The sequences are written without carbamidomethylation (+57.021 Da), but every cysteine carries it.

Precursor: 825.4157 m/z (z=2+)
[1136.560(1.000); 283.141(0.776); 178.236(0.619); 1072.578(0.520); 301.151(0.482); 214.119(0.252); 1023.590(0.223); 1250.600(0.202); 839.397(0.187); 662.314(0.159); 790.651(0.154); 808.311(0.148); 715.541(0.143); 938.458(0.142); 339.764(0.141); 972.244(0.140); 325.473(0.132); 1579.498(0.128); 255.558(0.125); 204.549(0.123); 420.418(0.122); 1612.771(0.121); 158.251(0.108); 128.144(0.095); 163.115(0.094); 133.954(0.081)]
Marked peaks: y7 = 839.40, y8 = 938.46, y10 = 1136.56, y11 = 1250.60, b2 = 214.12, b3 = 301.15, y6-CH4SO = 662.31, b3-H2O = 283.14
Interpretation: VNSVNPTVIM[Oxidation]TEMAK
Match probability: 0.50
Other candidates: VNSVNPTVIMTEM[Oxidation]AK (confidence 0.35)
Positional isomers that this scan does not fully resolve.
From protein: L-xylulose reductase-like (LOC113492142, A0A7E5VAG5) | Neutral mass: 1648.817 Da

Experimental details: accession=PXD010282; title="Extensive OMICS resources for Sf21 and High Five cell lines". Species listed for the study: Spodoptera frugiperda and Trichoplusia ni. The digestion used trypsin. Where isotope peaks gave a fragment's charge, it was converted to its singly charged m/z.